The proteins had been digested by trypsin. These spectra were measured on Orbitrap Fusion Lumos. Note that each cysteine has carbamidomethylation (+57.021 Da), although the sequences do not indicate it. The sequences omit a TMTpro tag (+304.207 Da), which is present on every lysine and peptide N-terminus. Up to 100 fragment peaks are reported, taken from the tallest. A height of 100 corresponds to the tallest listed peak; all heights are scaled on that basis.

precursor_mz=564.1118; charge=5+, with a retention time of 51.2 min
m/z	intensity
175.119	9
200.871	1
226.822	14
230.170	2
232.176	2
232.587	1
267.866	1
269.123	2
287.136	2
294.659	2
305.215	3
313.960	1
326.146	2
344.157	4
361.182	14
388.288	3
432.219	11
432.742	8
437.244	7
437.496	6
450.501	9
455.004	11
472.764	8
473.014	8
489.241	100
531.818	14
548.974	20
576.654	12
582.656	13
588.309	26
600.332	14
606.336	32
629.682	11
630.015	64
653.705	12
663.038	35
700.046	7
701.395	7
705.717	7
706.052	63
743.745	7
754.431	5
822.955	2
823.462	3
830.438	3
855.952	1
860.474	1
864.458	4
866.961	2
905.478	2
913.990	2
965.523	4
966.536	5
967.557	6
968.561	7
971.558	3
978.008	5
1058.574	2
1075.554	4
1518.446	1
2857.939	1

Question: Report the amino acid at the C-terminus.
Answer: Arginine, R.

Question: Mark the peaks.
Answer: {"y_1+": 175.12, "y_3+": 361.18, "y_4+": 432.22, "y_5+": 489.24, "y_6+": 588.31, "y_6++": 294.66, "y_7+": 701.40, "y_8+": 830.44, "b_4+": 823.46, "b_6+": 1075.55, "b_7++": 754.43, "b_8++": 822.96, "b_8+++": 548.97, "b_9+++": 582.66, "b_10+++": 606.34, "b_11+++": 630.02, "b_12+++": 663.04, "b_13++": 1058.57, "b_13+++": 706.05, "b_14+++": 743.75, "y_2-NH3+": 287.14, "y_3-NH3+": 344.16, "whole tag": 305.22}

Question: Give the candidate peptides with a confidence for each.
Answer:
1) YIQNHDKHTAAVELVGAGER, probability 99%